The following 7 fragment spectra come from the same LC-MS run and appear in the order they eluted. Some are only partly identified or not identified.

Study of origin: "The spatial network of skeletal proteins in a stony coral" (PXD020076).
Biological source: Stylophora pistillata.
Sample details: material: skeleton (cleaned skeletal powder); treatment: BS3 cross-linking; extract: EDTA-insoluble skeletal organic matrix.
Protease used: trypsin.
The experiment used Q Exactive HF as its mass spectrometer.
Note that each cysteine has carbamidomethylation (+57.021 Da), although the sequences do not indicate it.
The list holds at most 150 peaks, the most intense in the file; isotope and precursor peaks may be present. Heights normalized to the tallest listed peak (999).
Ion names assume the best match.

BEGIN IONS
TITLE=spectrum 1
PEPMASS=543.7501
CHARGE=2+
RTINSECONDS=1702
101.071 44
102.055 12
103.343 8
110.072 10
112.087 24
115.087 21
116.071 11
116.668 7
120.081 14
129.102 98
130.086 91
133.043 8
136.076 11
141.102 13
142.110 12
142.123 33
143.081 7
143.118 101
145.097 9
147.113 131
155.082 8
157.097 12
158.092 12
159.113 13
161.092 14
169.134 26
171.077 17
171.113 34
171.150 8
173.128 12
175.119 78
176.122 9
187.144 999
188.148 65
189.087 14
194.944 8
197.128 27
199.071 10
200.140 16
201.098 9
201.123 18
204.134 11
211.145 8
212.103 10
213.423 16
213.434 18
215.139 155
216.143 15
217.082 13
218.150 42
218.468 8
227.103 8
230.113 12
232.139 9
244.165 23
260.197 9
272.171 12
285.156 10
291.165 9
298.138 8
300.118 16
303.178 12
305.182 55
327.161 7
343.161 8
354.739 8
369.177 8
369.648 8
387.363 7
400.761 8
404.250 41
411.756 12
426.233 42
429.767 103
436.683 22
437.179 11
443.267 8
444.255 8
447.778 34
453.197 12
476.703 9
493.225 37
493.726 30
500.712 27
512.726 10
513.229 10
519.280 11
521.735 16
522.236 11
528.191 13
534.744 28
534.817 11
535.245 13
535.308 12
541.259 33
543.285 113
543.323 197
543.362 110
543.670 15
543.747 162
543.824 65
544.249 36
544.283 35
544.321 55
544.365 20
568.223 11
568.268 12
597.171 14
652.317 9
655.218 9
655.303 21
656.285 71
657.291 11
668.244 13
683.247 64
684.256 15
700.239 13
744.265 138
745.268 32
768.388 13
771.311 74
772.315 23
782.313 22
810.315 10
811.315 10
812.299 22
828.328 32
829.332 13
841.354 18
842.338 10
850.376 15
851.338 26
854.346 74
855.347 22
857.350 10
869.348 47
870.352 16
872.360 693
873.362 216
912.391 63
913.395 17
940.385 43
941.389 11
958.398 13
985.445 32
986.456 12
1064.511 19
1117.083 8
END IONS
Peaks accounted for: 129.102 = y1-H2O, 130.086 = y1-NH3, 147.113 = y1, 187.144 = a2, 188.148 = a2 M+1, 189.087 = TD-CO internal, 197.128 = b2-H2O, 199.071 = TD-H2O internal, 200.140 = y2-H2O, 201.123 = y2-NH3, 215.139 = b2, 216.143 = b2 M+1, 217.082 = TD internal, 218.150 = y2, 305.182 = y3, 404.250 = y4, 436.683 = y8++, 493.225 = y9++, 493.726 = y9++ M+1, 519.280 = y5, 534.744 = parent-H2O++, 535.245 = parent-H2O++ M+1, 543.747 = parent++, 544.249 = parent++ M+1, 568.223 = b5, 656.285 = y6, 657.291 = y6 M+1, 683.247 = b6, 684.256 = b6 M+1, 771.311 = y7, 772.315 = y7 M+1, 782.313 = b7, 841.354 = a8, 851.338 = b8-H2O, 854.346 = y8-H2O, 855.347 = y8-H2O M+1, 869.348 = b8, 870.352 = b8 M+1, 872.360 = y8, 873.362 = y8 M+1, 912.391 = a9, 913.395 = a9 M+1, 940.385 = b9, 941.389 = b9 M+1, 985.445 = y9, 986.456 = y9 M+1
Best hit: TITDDDVSAK with a sodium ion in place of a proton (+21.982 Da); the site is not settled [fairly high, 90%]

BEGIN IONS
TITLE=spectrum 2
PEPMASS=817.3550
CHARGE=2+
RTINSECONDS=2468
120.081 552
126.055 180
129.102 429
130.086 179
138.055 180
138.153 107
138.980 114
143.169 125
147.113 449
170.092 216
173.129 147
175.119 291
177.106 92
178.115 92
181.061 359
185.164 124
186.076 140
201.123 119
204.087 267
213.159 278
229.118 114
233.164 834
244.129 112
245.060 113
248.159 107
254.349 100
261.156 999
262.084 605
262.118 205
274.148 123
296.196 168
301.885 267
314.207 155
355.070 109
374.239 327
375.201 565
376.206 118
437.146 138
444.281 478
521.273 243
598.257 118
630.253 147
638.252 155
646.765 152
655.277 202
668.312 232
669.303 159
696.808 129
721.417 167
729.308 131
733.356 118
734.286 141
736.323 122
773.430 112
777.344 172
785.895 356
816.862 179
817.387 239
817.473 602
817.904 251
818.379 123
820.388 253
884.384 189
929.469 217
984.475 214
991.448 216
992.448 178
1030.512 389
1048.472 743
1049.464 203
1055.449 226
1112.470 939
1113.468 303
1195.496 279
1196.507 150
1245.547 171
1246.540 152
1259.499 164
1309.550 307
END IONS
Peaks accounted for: 120.081 = imm. F, 129.102 = y1-H2O, 130.086 = y1-NH3, 147.113 = y1, 233.164 = a2, 244.129 = y2-NH3, 261.156 = b2, 262.084 = M[+15.9949]GG internal, 374.239 = y3, 375.201 = b3, 376.206 = b3 M+1, 598.257 = y11-CH4SO++, 630.253 = y11++, 668.312 = y5, 884.384 = y7, 1055.449 = y9, 1112.470 = y10, 1113.468 = y10 M+1, 1259.499 = y11, 1309.550 = y12-CH4SO
Best hit: IFNM[+15.9949]GGNSEM[+31.9898]MLNK [low, 55%] or IFNM[+15.9949]GGNSEMM[+31.9898]LNK [very low, 35%]

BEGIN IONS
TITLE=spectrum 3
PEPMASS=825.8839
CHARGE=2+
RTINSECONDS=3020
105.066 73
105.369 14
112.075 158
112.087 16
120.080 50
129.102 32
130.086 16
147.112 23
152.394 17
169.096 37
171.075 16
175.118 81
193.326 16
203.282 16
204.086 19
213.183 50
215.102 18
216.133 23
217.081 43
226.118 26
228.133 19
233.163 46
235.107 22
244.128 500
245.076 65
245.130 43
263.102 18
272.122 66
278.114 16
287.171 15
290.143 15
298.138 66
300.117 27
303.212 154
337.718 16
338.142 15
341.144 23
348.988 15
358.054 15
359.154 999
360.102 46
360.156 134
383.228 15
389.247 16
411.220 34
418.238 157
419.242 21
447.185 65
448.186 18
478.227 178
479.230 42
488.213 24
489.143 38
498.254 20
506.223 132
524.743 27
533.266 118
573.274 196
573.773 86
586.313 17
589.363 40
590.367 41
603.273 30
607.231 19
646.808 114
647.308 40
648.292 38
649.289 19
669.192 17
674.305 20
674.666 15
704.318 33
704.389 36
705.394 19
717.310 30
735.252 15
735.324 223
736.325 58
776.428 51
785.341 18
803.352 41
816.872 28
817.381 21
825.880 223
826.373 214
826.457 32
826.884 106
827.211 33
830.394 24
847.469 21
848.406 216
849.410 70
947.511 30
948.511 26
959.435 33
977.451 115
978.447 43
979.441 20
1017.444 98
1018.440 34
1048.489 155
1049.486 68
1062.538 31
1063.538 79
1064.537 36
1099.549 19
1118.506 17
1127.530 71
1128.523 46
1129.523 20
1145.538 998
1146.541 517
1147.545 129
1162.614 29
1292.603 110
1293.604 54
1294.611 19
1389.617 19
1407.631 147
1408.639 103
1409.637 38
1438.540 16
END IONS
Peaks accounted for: 112.087 = imm. R-NH3, 120.080 = imm. F, 129.102 = y1-H2O, 130.086 = y1-NH3, 147.112 = y1, 169.096 = PA internal, 216.133 = a2, 226.118 = b2-H2O, 235.107 = DF-CO internal, 244.128 = b2, 245.130 = b2 M+1, 263.102 = DF internal, 272.122 = K[+27.9949]D internal, 298.138 = PAE internal, 303.212 = y2, 341.144 = b3-H2O, 359.154 = b3, 360.156 = DFP internal, 411.220 = PAEI internal, 418.238 = y3, 419.242 = y3 M+1, 478.227 = a4, 479.230 = a4 M+1, 488.213 = b4-H2O, 498.254 = PAEIS internal, 506.223 = b4, 524.743 = y9++, 533.266 = y4, 573.274 = y10++, 573.773 = y10++ M+1, 603.273 = b5, 646.808 = y11++, 647.308 = y11++ M+1, 648.292 = y5, 674.305 = b6, 704.318 = y12++, 717.310 = y6-H2O, 735.324 = y6, 736.325 = y6 M+1, 785.341 = b7-H2O, 803.352 = b7, 816.872 = parent-H2O++, 825.880 = parent++, 830.394 = y7-H2O, 848.406 = y7, 849.410 = y7 M+1, 959.435 = y8-H2O, 977.451 = y8, 978.447 = y8 M+1, 1048.489 = y9, 1049.486 = y9 M+1, 1118.506 = b10, 1127.530 = y10-H2O, 1128.523 = y10-H2O M+1, 1129.523 = y10-H2O M+2, 1145.538 = y10, 1146.541 = y10 M+1, 1147.545 = y10 M+2, 1292.603 = y11, 1293.604 = y11 M+1, 1294.611 = y11 M+2, 1389.617 = y12-H2O, 1407.631 = y12, 1408.639 = y12 M+1, 1409.637 = y12 M+2
Best hit: SK[+27.9949]DFPAEISDDDRK [low, 45%] or [+27.9949]-SKDFPAEISDDDRK [very low, 35%] or S[+27.9949]KDFPAEISDDDRK [very low, 10%]

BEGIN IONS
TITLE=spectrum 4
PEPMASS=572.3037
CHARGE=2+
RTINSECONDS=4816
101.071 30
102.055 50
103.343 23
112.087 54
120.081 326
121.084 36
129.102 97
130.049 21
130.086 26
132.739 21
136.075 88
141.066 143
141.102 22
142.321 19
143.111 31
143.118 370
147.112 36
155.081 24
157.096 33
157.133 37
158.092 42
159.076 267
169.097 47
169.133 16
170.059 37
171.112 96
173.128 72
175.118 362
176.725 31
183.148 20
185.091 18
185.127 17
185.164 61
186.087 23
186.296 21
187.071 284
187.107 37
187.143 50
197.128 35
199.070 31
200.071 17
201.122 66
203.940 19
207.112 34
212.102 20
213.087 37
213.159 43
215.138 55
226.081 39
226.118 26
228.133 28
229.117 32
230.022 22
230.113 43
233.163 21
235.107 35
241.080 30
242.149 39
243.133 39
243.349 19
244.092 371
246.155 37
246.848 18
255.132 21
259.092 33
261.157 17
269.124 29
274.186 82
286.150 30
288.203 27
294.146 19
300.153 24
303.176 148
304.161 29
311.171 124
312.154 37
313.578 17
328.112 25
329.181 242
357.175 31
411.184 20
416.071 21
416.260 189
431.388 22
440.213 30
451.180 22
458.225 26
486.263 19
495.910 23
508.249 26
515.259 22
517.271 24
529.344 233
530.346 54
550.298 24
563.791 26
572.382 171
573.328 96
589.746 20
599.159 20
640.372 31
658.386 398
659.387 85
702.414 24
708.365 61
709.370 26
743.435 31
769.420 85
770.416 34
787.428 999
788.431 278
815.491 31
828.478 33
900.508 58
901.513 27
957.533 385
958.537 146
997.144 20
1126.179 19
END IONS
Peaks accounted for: 101.071 = imm. Q, 102.055 = imm. E, 112.087 = imm. R-NH3, 143.118 = GI-CO internal, 158.092 = y1-NH3, 159.076 = a2, 171.112 = GI internal, 175.118 = y1, 187.071 = b2, 215.138 = IQ[+0.9840]-CO internal, 226.081 = b3-H2O, 241.080 = Q[+0.9840]E-H2O internal, 242.149 = LQ internal, 243.133 = IQ[+0.9840] internal, 244.092 = b3, 259.092 = Q[+0.9840]E internal, 286.150 = y2-NH3, 300.153 = EGI internal, 303.176 = y2, 329.181 = a4, 357.175 = b4, 416.260 = y3, 529.344 = y4, 530.346 = y4 M+1, 563.791 = parent-NH3++, 640.372 = y5-H2O, 658.386 = y5, 659.387 = y5 M+1, 769.420 = y6-H2O, 787.428 = y6, 788.431 = y6 M+1, 900.508 = y7, 901.513 = y7 M+1, 957.533 = y8, 958.537 = y8 M+1
Best hit: GEGIQ[+0.9840]ELLQR [high, 99%]

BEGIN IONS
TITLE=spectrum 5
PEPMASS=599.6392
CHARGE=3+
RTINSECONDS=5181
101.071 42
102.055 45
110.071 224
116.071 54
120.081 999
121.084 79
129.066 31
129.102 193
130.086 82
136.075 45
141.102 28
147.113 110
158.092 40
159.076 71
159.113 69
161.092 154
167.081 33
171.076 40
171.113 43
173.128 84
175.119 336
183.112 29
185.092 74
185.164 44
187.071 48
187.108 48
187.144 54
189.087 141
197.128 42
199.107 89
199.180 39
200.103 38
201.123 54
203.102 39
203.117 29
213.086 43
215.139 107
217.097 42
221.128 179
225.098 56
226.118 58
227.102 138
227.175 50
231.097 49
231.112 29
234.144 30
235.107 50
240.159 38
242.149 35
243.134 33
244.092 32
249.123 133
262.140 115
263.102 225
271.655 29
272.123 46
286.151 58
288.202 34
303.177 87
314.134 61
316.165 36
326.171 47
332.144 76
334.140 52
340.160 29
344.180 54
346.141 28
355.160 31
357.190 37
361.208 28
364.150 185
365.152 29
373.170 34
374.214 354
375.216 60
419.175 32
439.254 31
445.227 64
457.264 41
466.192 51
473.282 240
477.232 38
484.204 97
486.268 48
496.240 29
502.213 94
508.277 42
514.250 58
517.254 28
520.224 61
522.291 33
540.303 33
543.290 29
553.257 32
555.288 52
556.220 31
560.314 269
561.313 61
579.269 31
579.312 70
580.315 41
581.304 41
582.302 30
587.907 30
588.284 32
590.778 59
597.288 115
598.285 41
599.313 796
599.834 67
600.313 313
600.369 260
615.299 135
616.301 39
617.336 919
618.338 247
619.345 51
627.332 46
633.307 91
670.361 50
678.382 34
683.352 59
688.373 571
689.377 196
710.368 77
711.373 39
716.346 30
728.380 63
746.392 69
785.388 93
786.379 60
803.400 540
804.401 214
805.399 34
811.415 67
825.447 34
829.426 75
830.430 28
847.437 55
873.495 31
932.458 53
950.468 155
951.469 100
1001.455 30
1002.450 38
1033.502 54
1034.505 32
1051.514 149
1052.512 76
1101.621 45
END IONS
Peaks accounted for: 101.071 = imm. Q, 102.055 = imm. E, 120.081 = imm. F, 121.084 = imm. F M+1, 129.066 = AG internal, 158.092 = y1-NH3, 159.076 = N[+0.9840]A-CO internal, 159.113 = SV-CO internal, 161.092 = a2, 171.076 = b2-H2O, 171.113 = VA internal, 175.119 = y1, 185.092 = TT-H2O internal, 187.071 = N[+0.9840]A internal, 187.108 = SV internal, 187.144 = LT-CO internal, 189.087 = b2, 197.128 = LT-H2O internal, 199.180 = LL-CO internal, 200.103 = AQ internal, 203.102 = TT internal, 213.086 = TE-H2O internal, 215.139 = LT internal, 221.128 = TF-CO internal, 227.175 = LL internal, 231.097 = TE internal, 231.112 = TF-H2O internal, 235.107 = FN[+0.9840]-CO internal, 243.134 = EL internal, 244.092 = N[+0.9840]AG internal, 249.123 = TF internal, 262.140 = a3, 263.102 = FN[+0.9840] internal, 271.655 = y5-H2O++, 272.123 = b3-H2O, 286.151 = y2-NH3, 303.177 = y2, 314.134 = TTE-H2O internal, 326.171 = TEL-H2O internal, 332.144 = TTE internal, 334.140 = FN[+0.9840]A internal, 344.180 = TEL internal, 346.141 = TFN[+0.9840]-H2O internal, 357.190 = y3-NH3, 364.150 = TFN[+0.9840] internal, 365.152 = TFN[+0.9840] internal M+1, 373.170 = b4-H2O, 374.214 = y3, 375.216 = y3 M+1, 419.175 = STTE internal, 445.227 = TTEL internal, 457.264 = TELL internal, 473.282 = y4, 477.232 = LTFN[+0.9840] internal, 502.213 = b5-H2O, 517.254 = y10-H2O++, 520.224 = b5, 543.290 = y5-NH3, 560.314 = y5, 561.313 = y5 M+1, 615.299 = b6-H2O, 616.301 = b6-H2O M+1, 617.336 = y6, 618.338 = y6 M+1, 619.345 = y6 M+2, 633.307 = b6, 670.361 = y7-H2O, 688.373 = y7, 689.377 = y7 M+1, 728.380 = b7-H2O, 746.392 = b7, 785.388 = y8-H2O, 786.379 = y8-NH3, 803.400 = y8, 804.401 = y8 M+1, 805.399 = y8 M+2, 829.426 = b8-H2O, 830.430 = b8-H2O M+1, 847.437 = b8, 932.458 = y9-H2O, 950.468 = y9, 951.469 = y9 M+1, 1033.502 = y10-H2O, 1034.505 = y10-H2O M+1, 1051.514 = y10, 1052.512 = y10 M+1
Best hit: TSTTELLTFN[+0.9840]AGSVAQR [high, 99%]

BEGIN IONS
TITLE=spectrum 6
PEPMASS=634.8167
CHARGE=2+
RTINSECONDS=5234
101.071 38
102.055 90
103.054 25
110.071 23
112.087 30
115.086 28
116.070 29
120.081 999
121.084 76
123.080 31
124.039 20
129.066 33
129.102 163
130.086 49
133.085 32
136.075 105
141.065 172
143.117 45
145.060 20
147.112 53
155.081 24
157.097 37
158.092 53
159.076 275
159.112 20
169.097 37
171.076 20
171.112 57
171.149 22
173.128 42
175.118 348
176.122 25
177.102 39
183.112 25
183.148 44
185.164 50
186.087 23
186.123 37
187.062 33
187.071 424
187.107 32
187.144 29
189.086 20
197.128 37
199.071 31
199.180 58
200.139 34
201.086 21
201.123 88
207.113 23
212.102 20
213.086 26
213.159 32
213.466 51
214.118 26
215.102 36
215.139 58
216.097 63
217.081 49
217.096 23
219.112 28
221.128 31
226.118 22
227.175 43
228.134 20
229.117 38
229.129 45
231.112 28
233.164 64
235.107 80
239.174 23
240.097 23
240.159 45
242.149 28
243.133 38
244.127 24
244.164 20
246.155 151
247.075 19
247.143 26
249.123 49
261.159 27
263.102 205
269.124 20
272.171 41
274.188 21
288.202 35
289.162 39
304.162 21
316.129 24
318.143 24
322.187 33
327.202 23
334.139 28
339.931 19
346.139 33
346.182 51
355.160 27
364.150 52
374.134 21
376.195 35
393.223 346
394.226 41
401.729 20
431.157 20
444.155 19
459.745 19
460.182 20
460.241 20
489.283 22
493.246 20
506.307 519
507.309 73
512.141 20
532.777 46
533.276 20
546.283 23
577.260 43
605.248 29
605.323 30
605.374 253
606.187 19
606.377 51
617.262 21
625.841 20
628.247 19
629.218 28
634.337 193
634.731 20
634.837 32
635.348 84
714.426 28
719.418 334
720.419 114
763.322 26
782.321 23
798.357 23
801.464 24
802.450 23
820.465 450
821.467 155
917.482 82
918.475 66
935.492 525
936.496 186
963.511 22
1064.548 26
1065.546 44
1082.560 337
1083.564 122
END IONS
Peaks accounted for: 102.055 = imm. E, 112.087 = imm. R-NH3, 120.081 = imm. F, 121.084 = imm. F M+1, 158.092 = y1-NH3, 159.076 = a2, 175.118 = y1, 176.122 = y1 M+1, 185.164 = VL-CO internal, 186.123 = NV-CO internal, 187.071 = b2, 189.086 = DT-CO internal, 199.071 = DT-H2O internal, 213.159 = VL internal, 214.118 = NV internal, 216.097 = TN internal, 217.081 = DT internal, 219.112 = FA internal, 229.129 = y2-NH3, 233.164 = LF-CO internal, 235.107 = FD-CO internal, 246.155 = y2, 261.159 = LF internal, 263.102 = FD internal, 316.129 = b3-H2O, 327.202 = NVL internal, 334.139 = b3, 346.139 = FDT-H2O internal, 364.150 = FDT internal, 376.195 = y3-NH3, 393.223 = y3, 394.226 = y3 M+1, 401.729 = y7-H2O++, 431.157 = b4-H2O, 489.283 = y4-NH3, 506.307 = y4, 507.309 = y4 M+1, 532.777 = y9-H2O++, 533.276 = y9-H2O++ M+1, 605.374 = y5, 606.377 = y5 M+1, 719.418 = y6, 720.419 = y6 M+1, 763.322 = b7, 802.450 = y7-H2O, 820.465 = y7, 821.467 = y7 M+1, 917.482 = y8-H2O, 935.492 = y8, 936.496 = y8 M+1, 1064.548 = y9-H2O, 1082.560 = y9, 1083.564 = y9 M+1
Best hit: GEFDTNVLFAR [medium, 75%]

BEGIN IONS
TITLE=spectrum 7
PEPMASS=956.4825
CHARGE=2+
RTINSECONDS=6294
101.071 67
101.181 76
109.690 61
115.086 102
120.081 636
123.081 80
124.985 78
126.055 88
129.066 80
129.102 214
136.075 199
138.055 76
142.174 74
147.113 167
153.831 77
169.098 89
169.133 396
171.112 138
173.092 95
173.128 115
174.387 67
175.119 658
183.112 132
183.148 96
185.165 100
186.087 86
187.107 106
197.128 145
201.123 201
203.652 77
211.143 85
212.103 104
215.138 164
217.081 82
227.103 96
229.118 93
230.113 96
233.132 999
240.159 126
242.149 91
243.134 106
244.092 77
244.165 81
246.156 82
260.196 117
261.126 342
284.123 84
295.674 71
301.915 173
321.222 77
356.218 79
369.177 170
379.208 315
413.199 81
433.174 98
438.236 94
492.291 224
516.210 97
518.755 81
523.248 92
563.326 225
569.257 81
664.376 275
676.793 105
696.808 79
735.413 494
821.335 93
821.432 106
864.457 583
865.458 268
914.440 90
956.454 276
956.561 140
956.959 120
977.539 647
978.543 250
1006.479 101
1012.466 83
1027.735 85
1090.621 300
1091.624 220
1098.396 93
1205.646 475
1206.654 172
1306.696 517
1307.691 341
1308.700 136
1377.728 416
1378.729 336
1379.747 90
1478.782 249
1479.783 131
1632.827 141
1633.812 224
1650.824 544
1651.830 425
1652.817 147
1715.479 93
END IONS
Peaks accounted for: 120.081 = imm. F, 171.112 = LG internal, 173.092 = TA internal, 175.119 = y1, 197.128 = b2-CH4SO, 201.123 = LD-CO internal, 212.103 = GTA-H2O internal, 215.138 = LE-CO internal, 217.081 = TD internal, 229.118 = LD internal, 230.113 = GTA internal, 233.132 = a2, 242.149 = ALG internal, 243.134 = LE internal, 261.126 = b2, 356.218 = LLE internal, 369.177 = b4-CH4SO, 379.208 = y3, 433.174 = b4, 492.291 = y4, 516.210 = b5-H2O, 563.326 = y5, 664.376 = y6, 735.413 = y7, 821.335 = b8, 864.457 = y8, 865.458 = y8 M+1, 977.539 = y9, 978.543 = y9 M+1, 1090.621 = y10, 1091.624 = y10 M+1, 1205.646 = y11, 1206.654 = y11 M+1, 1306.696 = y12, 1307.691 = y12 M+1, 1308.700 = y12 M+2, 1377.728 = y13, 1378.729 = y13 M+1, 1478.782 = y14, 1479.783 = y14 M+1, 1632.827 = y16-H2O, 1633.812 = y16-NH3, 1650.824 = y16, 1651.830 = y16 M+1
Best hit: M[+15.9949]LDGTATDLLEATALGFR via the M+1 peak [high, 99%]